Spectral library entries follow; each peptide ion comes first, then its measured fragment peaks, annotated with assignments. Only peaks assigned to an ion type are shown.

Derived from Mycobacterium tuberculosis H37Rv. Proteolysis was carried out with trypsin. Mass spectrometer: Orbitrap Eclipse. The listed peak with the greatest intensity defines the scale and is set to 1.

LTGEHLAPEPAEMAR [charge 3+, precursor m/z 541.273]
[674.334, 1.000] [y6]
[577.280, 0.521] [y5]
[722.384, 0.521] [b7]
[337.669, 0.444] [y6++]
[175.119, 0.432] [y1]
[900.425, 0.312] [y8]
[506.243, 0.289] [y4]
[948.477, 0.243] [b9]
[538.264, 0.237] [b5]
[510.268, 0.191] [a5]
[971.466, 0.156] [y9]
[227.103, 0.150] [int PE]
[377.196, 0.142] [y3]
[110.071, 0.132] [immonium H]
[187.144, 0.129] [a2]
[158.092, 0.129] [y1-NH3]
Posterior probability: 99%

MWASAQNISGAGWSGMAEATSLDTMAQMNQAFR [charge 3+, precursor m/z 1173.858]
[965.461, 1.000] [y8]
[1312.581, 0.781] [y11]
[766.366, 0.617] [y6]
[894.425, 0.597] [y7]
[1197.552, 0.586] [y10]
[635.324, 0.502] [y5]
[175.119, 0.475] [y1]
[1096.505, 0.330] [y9]
[902.414, 0.319] [b8]
[159.091, 0.312] [immonium W]
[393.226, 0.306] [y3]
[322.188, 0.269] [y2]
[318.128, 0.263] [b2]
[290.133, 0.215] [a2]
[1512.688, 0.195] [y13]
[789.338, 0.193] [b7]
[1425.676, 0.186] [y12]
[1295.572, 0.186] [y11-NH3]
[476.191, 0.179] [b4]
Posterior probability: 99%

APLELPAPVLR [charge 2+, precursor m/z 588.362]
[652.417, 1.000] [y6]
[765.500, 0.265] [y7]
[894.544, 0.222] [y8]
[411.226, 0.195] [b4]
[340.188, 0.176] [int PLE]
[1007.628, 0.146] [y9]
[175.119, 0.125] [y1]
[169.097, 0.116] [b2]
[141.102, 0.104] [a2]
[453.272, 0.083] [int PLEL]
[183.149, 0.080] [int PL-CO]
[243.135, 0.072] [int LE]
[211.144, 0.063] [int PL]
[282.182, 0.062] [b3]
[215.139, 0.060] [int LE-CO]
Posterior probability: 99%